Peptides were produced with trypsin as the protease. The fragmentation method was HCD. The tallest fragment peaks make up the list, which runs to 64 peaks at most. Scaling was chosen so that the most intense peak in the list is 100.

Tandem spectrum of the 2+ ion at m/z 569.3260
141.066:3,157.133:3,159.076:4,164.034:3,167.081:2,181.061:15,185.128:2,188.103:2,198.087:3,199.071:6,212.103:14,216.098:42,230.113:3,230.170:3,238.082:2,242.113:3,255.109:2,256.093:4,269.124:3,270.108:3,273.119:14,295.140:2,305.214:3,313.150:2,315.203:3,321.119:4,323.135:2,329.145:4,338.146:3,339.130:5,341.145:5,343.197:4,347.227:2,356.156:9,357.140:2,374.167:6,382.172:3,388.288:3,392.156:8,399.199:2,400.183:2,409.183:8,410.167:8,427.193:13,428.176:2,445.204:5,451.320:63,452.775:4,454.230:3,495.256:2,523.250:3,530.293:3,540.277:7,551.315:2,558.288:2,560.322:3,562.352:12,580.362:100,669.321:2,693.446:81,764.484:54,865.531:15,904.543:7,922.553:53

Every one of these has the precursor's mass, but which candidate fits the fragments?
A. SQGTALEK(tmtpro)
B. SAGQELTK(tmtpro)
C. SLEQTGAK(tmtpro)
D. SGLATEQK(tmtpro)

A. Count of matched b and y ions: 11 for A, 4 for B, 1 for C and 1 for D.

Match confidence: 0.99
Fragment ions:
  580.36 y2
  693.45 y3
  451.32 y1
  764.48 y4
  922.55 y6
  216.10 b2
  865.53 y5
  212.10 GTA-H2O internal
  273.12 b3
  427.19 b5-H2O
  562.35 y2-H2O
  356.16 b4-H2O
  540.28 b6-H2O
  904.54 y6-H2O
  199.07 b2-NH3
  374.17 b4
  445.20 b5
  159.08 GT internal
  452.78 y6-H2O²⁺
  256.09 b3-NH3
  343.20 GTAL internal
  560.32 precursor-H2O²⁺
  141.07 GT-H2O internal
  530.29 a6
  198.09 b2-H2O
  157.13 AL-CO internal
  230.11 GTA internal
  305.21 tag ion
  357.14 b4-NH3
  188.10 a2
  428.18 b5-NH3
  185.13 AL internal
  558.29 b6
  669.32 b7-H2O
  255.11 b3-H2O